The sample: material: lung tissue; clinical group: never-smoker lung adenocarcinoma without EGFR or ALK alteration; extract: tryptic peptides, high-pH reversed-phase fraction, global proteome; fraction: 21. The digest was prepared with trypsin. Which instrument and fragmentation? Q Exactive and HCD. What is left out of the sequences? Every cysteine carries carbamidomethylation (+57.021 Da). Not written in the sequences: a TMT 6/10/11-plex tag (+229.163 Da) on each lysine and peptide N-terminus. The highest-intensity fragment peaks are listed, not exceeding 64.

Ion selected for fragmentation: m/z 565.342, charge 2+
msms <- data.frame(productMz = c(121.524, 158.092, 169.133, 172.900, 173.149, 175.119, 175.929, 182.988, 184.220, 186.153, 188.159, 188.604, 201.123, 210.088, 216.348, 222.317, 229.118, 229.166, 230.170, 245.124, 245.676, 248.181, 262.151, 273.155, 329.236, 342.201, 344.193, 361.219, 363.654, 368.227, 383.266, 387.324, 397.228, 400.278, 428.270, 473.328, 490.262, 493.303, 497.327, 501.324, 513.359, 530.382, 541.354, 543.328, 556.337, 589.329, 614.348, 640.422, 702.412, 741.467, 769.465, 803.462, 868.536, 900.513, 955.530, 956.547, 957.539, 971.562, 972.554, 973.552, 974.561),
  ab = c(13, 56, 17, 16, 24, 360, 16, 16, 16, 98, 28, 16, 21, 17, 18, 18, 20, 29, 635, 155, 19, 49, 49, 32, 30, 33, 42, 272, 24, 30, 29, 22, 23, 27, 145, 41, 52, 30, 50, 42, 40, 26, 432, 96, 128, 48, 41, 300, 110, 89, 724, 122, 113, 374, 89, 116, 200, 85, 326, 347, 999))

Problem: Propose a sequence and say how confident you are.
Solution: PTLVEVSR (firm)

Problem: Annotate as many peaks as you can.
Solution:
y1-17	158.092
y1	175.119
int. VE-28	201.123
int. VE	229.118
intact tag	230.170
y2-17	245.124
y2	262.151
int. LVE	342.201
y3-17	344.193
y3	361.219
a2	400.278
b2	428.270
y4	490.262
a3	513.359
b3	541.354
parent-18^2	556.337
y5	589.329
b4	640.422
y6	702.412
a5	741.467
b5	769.465
y7	803.462
b6	868.536

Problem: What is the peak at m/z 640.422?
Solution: The ion b4 gives the peak at m/z 640.422; it corresponds to the first 4 residues (PTLV), charge 1+.

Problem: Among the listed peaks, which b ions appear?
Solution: b2, b3, b4, b5 and b6.

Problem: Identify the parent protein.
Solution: Albumin (ALB, P02768), residues 445 to 452 (not unique: other genes encoding it, 1).

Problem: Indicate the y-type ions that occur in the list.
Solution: y1, y2, y3, y4, y5, y6 and y7.